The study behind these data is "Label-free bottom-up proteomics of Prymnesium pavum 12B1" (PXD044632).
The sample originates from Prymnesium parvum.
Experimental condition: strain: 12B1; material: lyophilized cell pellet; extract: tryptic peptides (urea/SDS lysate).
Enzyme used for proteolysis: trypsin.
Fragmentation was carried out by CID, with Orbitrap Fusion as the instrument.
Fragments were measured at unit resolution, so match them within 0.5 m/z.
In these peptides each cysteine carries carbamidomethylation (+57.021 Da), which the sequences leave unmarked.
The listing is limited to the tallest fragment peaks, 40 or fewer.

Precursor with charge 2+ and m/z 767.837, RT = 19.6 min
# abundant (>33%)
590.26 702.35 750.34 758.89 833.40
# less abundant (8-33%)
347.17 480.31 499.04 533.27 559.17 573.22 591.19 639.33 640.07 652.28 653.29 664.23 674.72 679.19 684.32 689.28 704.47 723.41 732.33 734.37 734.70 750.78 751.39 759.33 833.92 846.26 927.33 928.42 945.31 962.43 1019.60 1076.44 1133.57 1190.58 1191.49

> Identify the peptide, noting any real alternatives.
GEASGGGGEGSVGGETAR, probability 99%

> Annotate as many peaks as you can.
ion	m/z
y3 +TAR	347.17
y5 +GE	533.27
y6 +G	590.26
y7 +V	689.28
y9 +GS	833.40
y10 +E	962.43
y11 +G	1019.60
y12 +G	1076.44
y13 +G	1133.57
y14 +G	1190.58
y15 2+ +S	639.33
y16 2+ +A	674.72
b8	573.22
b9 +E	702.35
b11 +GS	846.26
b12 +V	945.31
b9-H2O	684.32
b12-H2O	927.33
p-H2O 2+	758.89
y6 13C	591.19
b12-H2O 13C	928.42
y14 13C	1191.49

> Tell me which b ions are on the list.
b8, b9, b11 and b12.